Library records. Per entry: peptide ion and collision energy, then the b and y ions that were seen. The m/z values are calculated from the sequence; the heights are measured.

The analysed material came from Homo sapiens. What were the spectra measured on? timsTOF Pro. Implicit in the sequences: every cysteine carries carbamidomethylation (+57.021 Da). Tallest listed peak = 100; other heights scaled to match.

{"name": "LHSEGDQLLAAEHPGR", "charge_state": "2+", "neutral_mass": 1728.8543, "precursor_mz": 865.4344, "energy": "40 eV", "ions": {"251.150": [70.7, "b2"],"329.193": [61.5, "y3"],"338.182": [74.3, "b3"],"466.252": [100.0, "y4"],"467.225": [23.9, "b4"],"524.246": [58.7, "b5"],"595.295": [22.0, "y5"],"639.273": [25.7, "b6"],"666.332": [38.5, "y6"],"737.369": [89.9, "y7"],"767.332": [33.9, "b7"],"850.453": [50.4, "y8"],"880.416": [41.3, "b8"],"963.537": [26.6, "y9"],"993.500": [9.2, "b9"],"1064.537": [31.2, "b10"],"1091.596": [20.2, "y10"],"1135.574": [44.0, "b11"],"1206.623": [25.7, "y11"],"1263.644": [58.7, "y12"],"1264.617": [24.8, "b12"],"1479.719": [36.7, "y14"]}}

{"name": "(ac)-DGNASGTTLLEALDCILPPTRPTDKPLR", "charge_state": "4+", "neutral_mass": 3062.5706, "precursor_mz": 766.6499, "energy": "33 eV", "ions": {"365.216": [12.0, "y6 2+"],"400.146": [2.9, "b4"],"487.178": [9.9, "b5"],"491.793": [31.2, "y8 2+"],"513.351": [33.5, "y4"],"590.844": [12.2, "y10 2+"],"639.370": [100.0, "y11 2+"],"645.247": [10.2, "b7"],"695.912": [34.1, "y12 2+"],"746.295": [8.5, "b8"],"752.454": [20.7, "y13 2+"],"826.478": [3.2, "y7"],"832.469": [16.0, "y14 2+"],"859.379": [15.2, "b9"],"889.983": [15.5, "y15 2+"],"946.525": [10.8, "y16 2+"],"972.463": [4.1, "b10"],"982.043": [12.2, "y17 2+"],"982.579": [14.6, "y8"],"1046.565": [14.6, "y18 2+"],"1101.506": [12.0, "b11"],"1103.107": [10.2, "y19 2+"],"1159.649": [7.0, "y20 2+"],"1172.543": [6.1, "b12"],"1210.172": [6.7, "y21 2+"]}}

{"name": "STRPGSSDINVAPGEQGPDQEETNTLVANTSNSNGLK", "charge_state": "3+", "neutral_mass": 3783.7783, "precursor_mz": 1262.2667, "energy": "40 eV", "ions": {"345.188": [25.8, "b3"],"719.368": [50.5, "y7"],"820.416": [10.3, "y8"],"901.437": [38.1, "b9"],"934.459": [44.3, "y9"],"1005.496": [59.8, "y10"],"1095.019": [100.0, "y21 2+"],"1104.564": [42.3, "y11"],"1114.549": [49.5, "b11"],"1126.507": [33.0, "b22 2+"],"1177.031": [41.2, "b23 2+"],"1185.586": [77.3, "b12"],"1217.648": [33.0, "y12"],"1223.570": [33.0, "y23 2+"],"1282.639": [67.0, "b13"],"1300.607": [70.1, "y25 2+"],"1336.126": [67.0, "y26 2+"],"1390.652": [35.1, "b27 2+"],"1442.681": [10.3, "y28 2+"],"1483.192": [10.3, "b29 2+"]}}

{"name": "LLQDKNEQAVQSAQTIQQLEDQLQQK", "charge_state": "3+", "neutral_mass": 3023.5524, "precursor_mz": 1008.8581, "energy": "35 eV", "ions": {"275.171": [26.2, "y2"],"355.234": [20.6, "b3"],"403.230": [100.0, "y3"],"516.314": [98.1, "y4"],"565.296": [22.4, "y9 2+"],"629.325": [46.7, "y10 2+"],"634.336": [44.8, "b11 2+"],"644.373": [37.4, "y5"],"677.852": [20.6, "b12 2+"],"685.867": [92.5, "y11 2+"],"712.399": [24.3, "b6"],"736.391": [43.0, "y12 2+"],"759.400": [47.7, "y6"],"777.400": [80.4, "b14 2+"],"800.420": [74.8, "y13 2+"],"827.923": [47.7, "b15 2+"],"835.939": [36.5, "y14 2+"],"884.465": [35.5, "b16 2+"],"888.442": [9.3, "y7"],"943.484": [24.3, "y16 2+"],"948.495": [50.5, "b17 2+"],"969.500": [38.3, "b8"],"993.019": [33.6, "y17 2+"],"1001.526": [47.7, "y8"],"1012.524": [21.5, "b18 2+"],"1028.537": [48.6, "y18 2+"],"1040.537": [51.4, "b9"],"1069.066": [42.1, "b19 2+"],"1129.585": [9.3, "y9"],"1133.587": [40.2, "b20 2+"],"1139.605": [22.4, "b10"],"1255.130": [21.5, "b22 2+"],"1257.643": [25.2, "y10"],"1267.664": [23.4, "b11"],"1354.696": [9.3, "b12"],"1370.727": [20.6, "y11"],"1375.701": [10.3, "b24 2+"],"1399.699": [9.3, "y24 2+"],"1439.731": [20.6, "b25 2+"],"1471.775": [24.3, "y12"],"1553.792": [21.5, "b14"]}}

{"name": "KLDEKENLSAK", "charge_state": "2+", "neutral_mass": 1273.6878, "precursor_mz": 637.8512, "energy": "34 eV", "ions": {"218.150": [72.4, "y2"],"242.186": [11.2, "b2"],"305.182": [59.5, "y3"],"357.213": [79.3, "b3"],"418.266": [28.4, "y4"],"486.256": [85.4, "b4"],"532.309": [51.7, "y5"],"614.351": [53.5, "b5"],"661.352": [74.1, "y6"],"743.393": [31.9, "b6"],"789.446": [100.0, "y7"],"857.436": [19.0, "b7"],"918.489": [57.8, "y8"],"970.520": [8.6, "b8"],"1033.516": [36.2, "y9"],"1057.552": [8.6, "b9"],"1128.589": [29.3, "b10"],"1146.600": [31.0, "y10"]}}

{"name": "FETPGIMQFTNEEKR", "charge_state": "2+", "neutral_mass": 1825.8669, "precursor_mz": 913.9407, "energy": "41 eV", "ions": {"277.118": [26.3, "b2"],"378.166": [83.8, "b3"],"432.257": [79.8, "y3"],"532.240": [57.6, "b5"],"645.324": [80.8, "b6"],"675.342": [77.8, "y5"],"776.365": [12.1, "b7"],"776.390": [100.0, "y6"],"904.423": [62.6, "b8"],"923.458": [38.4, "y7"],"1051.517": [37.4, "y8"],"1182.557": [23.2, "y9"],"1266.582": [67.7, "b11"],"1295.641": [52.5, "y10"],"1352.663": [42.4, "y11"],"1449.715": [35.4, "y12"]}}

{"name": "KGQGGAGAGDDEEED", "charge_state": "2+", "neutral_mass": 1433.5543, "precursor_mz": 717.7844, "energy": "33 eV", "ions": {"263.087": [41.3, "y2"],"371.204": [19.0, "b4"],"392.130": [69.8, "y3"],"428.225": [55.6, "b5"],"499.262": [77.8, "b6"],"556.284": [50.8, "b7"],"627.321": [100.0, "b8"],"636.200": [39.7, "y5"],"684.342": [19.0, "b9"],"799.369": [96.8, "b10"],"914.396": [58.7, "b11"],"1007.344": [15.9, "y10"],"1043.439": [71.4, "b12"],"1172.481": [44.4, "b13"]}}

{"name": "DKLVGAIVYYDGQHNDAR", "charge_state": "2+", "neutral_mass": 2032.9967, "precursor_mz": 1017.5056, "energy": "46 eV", "ions": {"244.129": [87.3, "b2"],"246.156": [15.9, "y2"],"357.213": [87.3, "b3"],"456.282": [55.6, "b4"],"475.226": [41.3, "y4"],"513.303": [50.8, "b5"],"584.340": [47.6, "b6"],"612.285": [50.8, "y5"],"697.424": [85.7, "b7"],"796.493": [100.0, "b8"],"797.365": [17.5, "y7"],"912.392": [69.8, "y8"],"959.556": [61.9, "b9"],"1075.455": [76.2, "y9"],"1122.619": [41.3, "b10"],"1237.646": [68.3, "b11"],"1238.518": [88.9, "y10"],"1337.587": [95.2, "y11"],"1450.671": [15.9, "y12"],"1578.729": [61.9, "y14"],"1677.798": [52.4, "y15"]}}

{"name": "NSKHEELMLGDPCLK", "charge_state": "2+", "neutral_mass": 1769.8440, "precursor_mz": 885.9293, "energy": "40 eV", "ions": {"330.177": [23.9, "b3"],"420.228": [12.2, "y3"],"467.236": [16.5, "b4"],"517.280": [100.0, "y4"],"596.279": [23.9, "b5"],"632.307": [20.4, "y5"],"689.329": [11.7, "y6"],"725.321": [27.8, "b6"],"802.413": [30.9, "y7"],"838.405": [17.4, "b7"],"933.453": [10.9, "y8"],"969.446": [18.7, "b8"],"1046.537": [10.9, "y9"],"1082.530": [20.9, "b9"],"1175.580": [26.1, "y10"],"1254.578": [5.2, "b11"],"1441.681": [24.8, "y12"],"1511.662": [19.6, "b13"]}}

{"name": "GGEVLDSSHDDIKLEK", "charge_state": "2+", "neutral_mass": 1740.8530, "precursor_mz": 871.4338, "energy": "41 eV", "ions": {"244.093": [82.9, "b3"],"276.155": [76.3, "y2"],"343.161": [71.0, "b4"],"389.239": [40.8, "y3"],"456.245": [69.7, "b5"],"517.334": [44.7, "y4"],"571.272": [31.6, "b6"],"630.419": [27.6, "y5"],"658.304": [57.9, "b7"],"860.472": [15.8, "y7"],"882.395": [30.3, "b9"],"1084.563": [46.0, "y9"],"1112.449": [61.9, "b11"],"1171.595": [100.0, "y10"],"1225.533": [39.5, "b12"],"1286.622": [14.5, "y11"],"1353.628": [55.3, "b13"],"1399.706": [36.8, "y12"]}}

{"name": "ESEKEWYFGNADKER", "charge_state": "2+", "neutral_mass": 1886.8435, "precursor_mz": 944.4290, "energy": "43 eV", "ions": {"346.124": [100.0, "b3"],"432.257": [20.6, "y3"],"474.219": [61.8, "b4"],"603.262": [45.6, "b5"],"618.321": [14.7, "y5"],"732.363": [17.7, "y6"],"789.341": [61.8, "b6"],"789.385": [55.9, "y7"],"936.453": [69.1, "y8"],"952.405": [100.0, "b7"],"1099.473": [61.8, "b8"],"1099.517": [63.2, "y9"],"1156.495": [64.7, "b9"],"1285.596": [14.7, "y10"],"1456.602": [30.9, "b12"]}}

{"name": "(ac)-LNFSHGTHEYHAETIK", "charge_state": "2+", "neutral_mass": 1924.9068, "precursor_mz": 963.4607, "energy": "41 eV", "ions": {"361.245": [77.4, "y3"],"490.287": [77.4, "y4"],"561.324": [100.0, "y5"],"641.304": [17.7, "b5"],"799.373": [75.8, "b7"],"861.446": [17.7, "y7"],"936.432": [16.1, "b8"],"990.489": [17.7, "y8"],"1065.475": [53.2, "b9"],"1127.548": [16.1, "y9"],"1285.617": [46.8, "y11"]}}